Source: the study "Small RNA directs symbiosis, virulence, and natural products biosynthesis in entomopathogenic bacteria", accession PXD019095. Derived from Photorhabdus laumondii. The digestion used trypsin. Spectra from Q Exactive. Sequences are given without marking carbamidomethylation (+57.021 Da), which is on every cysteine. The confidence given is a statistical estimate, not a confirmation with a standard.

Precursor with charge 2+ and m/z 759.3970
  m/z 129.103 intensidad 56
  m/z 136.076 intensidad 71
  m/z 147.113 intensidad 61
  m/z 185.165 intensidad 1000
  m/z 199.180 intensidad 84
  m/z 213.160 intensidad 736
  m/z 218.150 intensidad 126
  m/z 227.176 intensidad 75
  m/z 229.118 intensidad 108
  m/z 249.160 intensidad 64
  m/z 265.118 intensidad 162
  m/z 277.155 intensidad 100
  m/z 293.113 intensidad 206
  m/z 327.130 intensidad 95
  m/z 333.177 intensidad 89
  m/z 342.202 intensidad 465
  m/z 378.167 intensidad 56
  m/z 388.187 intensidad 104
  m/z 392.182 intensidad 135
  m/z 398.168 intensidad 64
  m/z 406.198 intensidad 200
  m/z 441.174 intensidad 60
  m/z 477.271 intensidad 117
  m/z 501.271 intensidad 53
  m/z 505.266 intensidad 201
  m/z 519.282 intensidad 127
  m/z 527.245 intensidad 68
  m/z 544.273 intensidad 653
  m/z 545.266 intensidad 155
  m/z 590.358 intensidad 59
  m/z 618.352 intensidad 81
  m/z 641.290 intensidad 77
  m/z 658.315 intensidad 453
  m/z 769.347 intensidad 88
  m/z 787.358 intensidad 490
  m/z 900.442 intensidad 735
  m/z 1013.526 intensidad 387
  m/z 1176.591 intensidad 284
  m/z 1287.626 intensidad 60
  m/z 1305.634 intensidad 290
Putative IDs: {"LVEYLLENPNDAK": "high, 99%"}
Modified residues: none; Molecular formula: C68H108N16O23; Backbone bonds with an ion: 10 of 12; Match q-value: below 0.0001
Peak assignments:
- y1-H2O, 129.10
- imm Y, 136.08
- y1, 147.11
- a2, 185.17
- LL-CO internal, 199.18
- b2, 213.16
- y2, 218.15
- LL internal, 227.18
- VE internal, 229.12
- YL-CO internal, 249.16
- EY-CO internal, 265.12
- YL internal, 277.16
- EY internal, 293.11
- PND internal, 327.13
- y3, 333.18
- b3, 342.20
- EYL-H2O internal, 388.19
- VEY internal, 392.18
- PNDA internal, 398.17
- EYL internal, 406.20
- NPND internal, 441.17
- a4, 477.27
- b4, 505.27
- EYLL internal, 519.28
- y5-NH3, 527.25
- y5, 544.27
- y5 isotope, 545.27
- a5, 590.36
- b5, 618.35
- y6-NH3, 641.29
- y6, 658.32
- y7-H2O, 769.35
- y7, 787.36
- y8, 900.44
- y9, 1013.53
- y10, 1176.59
- y11-H2O, 1287.63
- y11, 1305.63